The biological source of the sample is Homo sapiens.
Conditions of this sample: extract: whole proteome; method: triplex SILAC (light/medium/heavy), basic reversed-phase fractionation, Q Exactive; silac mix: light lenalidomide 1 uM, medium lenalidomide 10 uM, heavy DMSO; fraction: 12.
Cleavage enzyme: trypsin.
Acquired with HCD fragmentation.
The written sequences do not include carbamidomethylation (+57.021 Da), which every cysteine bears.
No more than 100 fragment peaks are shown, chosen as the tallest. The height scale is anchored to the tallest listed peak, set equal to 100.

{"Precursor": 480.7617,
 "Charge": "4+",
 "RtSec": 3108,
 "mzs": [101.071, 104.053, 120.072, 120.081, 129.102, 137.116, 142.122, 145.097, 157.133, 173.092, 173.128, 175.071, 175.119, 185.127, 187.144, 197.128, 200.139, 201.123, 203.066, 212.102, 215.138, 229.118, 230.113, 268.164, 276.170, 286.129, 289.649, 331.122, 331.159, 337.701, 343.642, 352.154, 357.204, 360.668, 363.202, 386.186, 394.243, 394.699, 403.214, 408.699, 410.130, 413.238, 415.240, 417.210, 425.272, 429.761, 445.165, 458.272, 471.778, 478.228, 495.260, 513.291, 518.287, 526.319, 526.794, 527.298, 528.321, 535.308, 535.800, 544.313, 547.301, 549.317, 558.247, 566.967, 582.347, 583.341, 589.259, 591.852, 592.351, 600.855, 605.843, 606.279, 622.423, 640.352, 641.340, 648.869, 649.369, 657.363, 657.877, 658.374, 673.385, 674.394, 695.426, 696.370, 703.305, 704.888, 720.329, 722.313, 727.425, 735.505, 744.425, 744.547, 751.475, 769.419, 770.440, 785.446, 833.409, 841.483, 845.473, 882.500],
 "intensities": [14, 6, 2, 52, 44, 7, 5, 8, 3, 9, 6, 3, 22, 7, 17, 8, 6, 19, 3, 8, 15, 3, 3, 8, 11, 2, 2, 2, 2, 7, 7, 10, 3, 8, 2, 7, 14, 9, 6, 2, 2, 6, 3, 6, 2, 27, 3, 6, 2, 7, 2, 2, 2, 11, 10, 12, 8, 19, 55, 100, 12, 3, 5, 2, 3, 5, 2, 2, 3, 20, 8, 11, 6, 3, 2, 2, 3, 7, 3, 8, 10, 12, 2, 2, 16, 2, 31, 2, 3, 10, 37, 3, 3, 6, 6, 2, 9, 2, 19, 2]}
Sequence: FKSDQNLQTALELTRR 0.98
PTMs: none | Theoretical neutral mass: 1919.0225 Da | Share of listed intensity explained: 60% | Backbone bonds with an ion: 10 of 15 | Source protein: Importin-7 (IPO7, O95373) | Location: 488-503
Peaks accounted for: imm Q at 101.071 | imm F at 120.081 | int TA-CO at 145.097 | int AL-CO at 157.133 | int TA at 173.092 | int SD-CO at 175.071 | y1 at 175.119 | int AL at 185.127 | int LT-CO at 187.144 | int LT-H2O at 197.128 | int SD at 203.066 | int QT-H2O at 212.102 | int LT at 215.138 | int QT at 230.113 | b2 at 276.170 | int SDQ at 331.122 | int KSD at 331.159 | y5^2+ at 337.701 | b6-NH3^2+ at 352.154 | b6^2+ at 360.668 | b3 at 363.202 | y6^2+ at 394.243 | b7-NH3^2+ at 408.699 | y3-NH3 at 415.240 | b7^2+ at 417.210 | y7^2+ at 429.761 | int SDQN at 445.165 | b4 at 478.228 | y4-NH3 at 528.321 | y9-H2O^2+ at 535.308 | y9-NH3^2+ at 535.800 | y9^2+ at 544.313 | b5-NH3 at 589.259 | y10-H2O^2+ at 591.852 | y10-H2O^2+ M+1 at 592.351 | y10^2+ at 600.855 | y11-H2O^2+ at 648.869 | y11-NH3^2+ at 649.369 | y5-NH3 at 657.363 | y11^2+ at 657.877 | y5 at 674.394 | b6-NH3 at 703.305 | b6 at 720.329 | b7 at 833.409 | y7-NH3 at 841.483